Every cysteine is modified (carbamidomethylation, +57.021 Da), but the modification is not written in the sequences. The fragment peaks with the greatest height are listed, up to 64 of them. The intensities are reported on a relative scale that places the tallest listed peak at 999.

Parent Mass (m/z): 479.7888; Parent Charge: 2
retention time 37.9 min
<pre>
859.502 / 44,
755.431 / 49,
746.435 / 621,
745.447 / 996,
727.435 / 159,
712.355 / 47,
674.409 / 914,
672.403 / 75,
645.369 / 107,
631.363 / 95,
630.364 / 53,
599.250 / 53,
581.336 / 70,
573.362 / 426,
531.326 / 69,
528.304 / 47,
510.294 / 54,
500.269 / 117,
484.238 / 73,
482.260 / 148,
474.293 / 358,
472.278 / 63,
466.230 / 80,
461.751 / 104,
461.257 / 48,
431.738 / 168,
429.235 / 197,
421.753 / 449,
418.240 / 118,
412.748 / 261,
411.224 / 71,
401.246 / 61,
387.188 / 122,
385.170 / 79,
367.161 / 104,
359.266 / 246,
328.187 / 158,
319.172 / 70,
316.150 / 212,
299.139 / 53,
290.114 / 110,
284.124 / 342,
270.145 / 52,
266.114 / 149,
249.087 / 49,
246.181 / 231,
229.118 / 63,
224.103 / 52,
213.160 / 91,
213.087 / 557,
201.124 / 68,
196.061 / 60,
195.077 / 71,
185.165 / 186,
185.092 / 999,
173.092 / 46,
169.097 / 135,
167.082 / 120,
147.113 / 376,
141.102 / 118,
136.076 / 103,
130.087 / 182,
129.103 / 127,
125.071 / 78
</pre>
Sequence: VLTNLVSGR (90%)
Monoisotopic mass: 957.5607 Da | Error: +2.4 ppm | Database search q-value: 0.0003 | Order taken from the database: G8-R9
Assignments: a2 = 185.165, b2 = 213.160, y3 = 319.172, b4-NH3 = 411.224, y4 = 418.240, y5 = 531.326, y6 = 645.369, b7 = 727.435, y8 = 859.502
Likely also present: DPATVDLVK/2 at m/z 479.27, with y1 = 147.113, b2 = 213.087, y2 = 246.181, b3 = 284.124, y3 = 359.266, b4 = 385.170, y4 = 474.293, b5 = 484.238, y5 = 573.362, y6 = 674.409, b7 = 712.355, y7 = 745.447

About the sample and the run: Material from Moorella thermoacetica ATCC 39073 was analysed. Sample details: strain: ATCC 39073. Protease: trypsin. Instrument: Orbitrap Fusion Lumos (fragmentation by HCD).